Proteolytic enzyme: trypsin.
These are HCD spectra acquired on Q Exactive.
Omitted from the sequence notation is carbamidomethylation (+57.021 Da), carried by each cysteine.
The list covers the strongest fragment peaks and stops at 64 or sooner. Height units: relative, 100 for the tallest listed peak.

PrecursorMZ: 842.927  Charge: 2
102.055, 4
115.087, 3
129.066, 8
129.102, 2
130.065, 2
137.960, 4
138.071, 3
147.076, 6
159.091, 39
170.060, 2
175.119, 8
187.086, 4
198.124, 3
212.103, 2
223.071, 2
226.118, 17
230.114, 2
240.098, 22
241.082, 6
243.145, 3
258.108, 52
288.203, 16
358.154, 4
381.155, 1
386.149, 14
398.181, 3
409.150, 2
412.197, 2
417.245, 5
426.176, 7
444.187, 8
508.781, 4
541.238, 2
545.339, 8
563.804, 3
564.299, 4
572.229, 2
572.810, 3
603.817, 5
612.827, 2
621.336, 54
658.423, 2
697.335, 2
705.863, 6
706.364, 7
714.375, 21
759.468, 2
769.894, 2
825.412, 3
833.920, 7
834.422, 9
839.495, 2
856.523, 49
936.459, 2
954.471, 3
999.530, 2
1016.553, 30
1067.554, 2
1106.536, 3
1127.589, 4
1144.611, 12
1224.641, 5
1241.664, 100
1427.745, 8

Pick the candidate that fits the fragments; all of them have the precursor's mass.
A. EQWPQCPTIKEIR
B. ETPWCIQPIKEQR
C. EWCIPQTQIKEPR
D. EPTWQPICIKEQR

A - EQWPQCPTIKEIR.

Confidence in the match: firm
Assigned peaks: 102.055 a1; 159.091 immonium W; 175.119 y1; 198.124 int(PQ-CO); 226.118 int(PQ); 230.114 a2; 240.098 b2-H2O; 241.082 b2-NH3; 258.108 b2; 288.203 y2; 386.149 int(PQC); 412.197 int(QWP); 417.245 y3; 426.176 b3-H2O; 444.187 b3; 508.781 y8^2; 541.238 b4; 545.339 y4; 563.804 y9-H2O^2; 564.299 y9-NH3^2; 572.229 int(WPQC); 572.810 y9^2; 612.827 y10-NH3^2; 621.336 y10^2; 658.423 y5; 697.335 int(PQCPTI); 705.863 y11-NH3^2; 706.364 y11-NH3^2 isotope; 714.375 y11^2; 759.468 y6; 769.894 y12-NH3^2; 833.920 p-H2O^2; 834.422 p-H2O^2 isotope; 839.495 y7-NH3; 856.523 y7; 999.530 y8-NH3; 1016.553 y8; 1127.589 y9-NH3; 1144.611 y9; 1224.641 y10-NH3; 1241.664 y10; 1427.745 y11